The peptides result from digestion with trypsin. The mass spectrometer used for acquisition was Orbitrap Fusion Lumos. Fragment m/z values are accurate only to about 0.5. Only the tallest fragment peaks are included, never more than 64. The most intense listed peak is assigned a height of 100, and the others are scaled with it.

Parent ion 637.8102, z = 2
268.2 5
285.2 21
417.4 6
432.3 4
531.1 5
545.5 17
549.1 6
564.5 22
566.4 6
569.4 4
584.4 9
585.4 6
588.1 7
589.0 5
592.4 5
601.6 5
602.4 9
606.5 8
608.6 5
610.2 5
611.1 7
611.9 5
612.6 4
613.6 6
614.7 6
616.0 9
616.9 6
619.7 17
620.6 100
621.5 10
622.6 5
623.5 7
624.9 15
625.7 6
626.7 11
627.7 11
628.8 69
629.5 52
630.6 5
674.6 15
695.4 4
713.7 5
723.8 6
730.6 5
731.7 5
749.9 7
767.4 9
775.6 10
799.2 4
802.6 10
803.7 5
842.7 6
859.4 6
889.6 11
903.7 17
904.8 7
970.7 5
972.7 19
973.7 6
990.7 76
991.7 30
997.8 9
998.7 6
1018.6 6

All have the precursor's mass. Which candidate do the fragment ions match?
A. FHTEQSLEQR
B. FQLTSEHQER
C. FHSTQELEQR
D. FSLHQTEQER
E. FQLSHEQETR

Selected: C, FHSTQELEQR.

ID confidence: near certain
Peak identities: 432.3 -> y(3) | 545.5 -> y(4) | 674.6 -> y(5) | 802.6 -> y(6) | 903.7 -> y(7) | 990.7 -> y(8) | 564.5 -> y(9)++ | 285.2 -> b(2) | 601.6 -> b(5) | 730.6 -> b(6) | 972.7 -> b(8) | 584.4 -> b(5)-NH3 | 628.8 -> parent-H2O++ | 803.7 -> y(6) 13C | 904.8 -> y(7) 13C | 991.7 -> y(8) 13C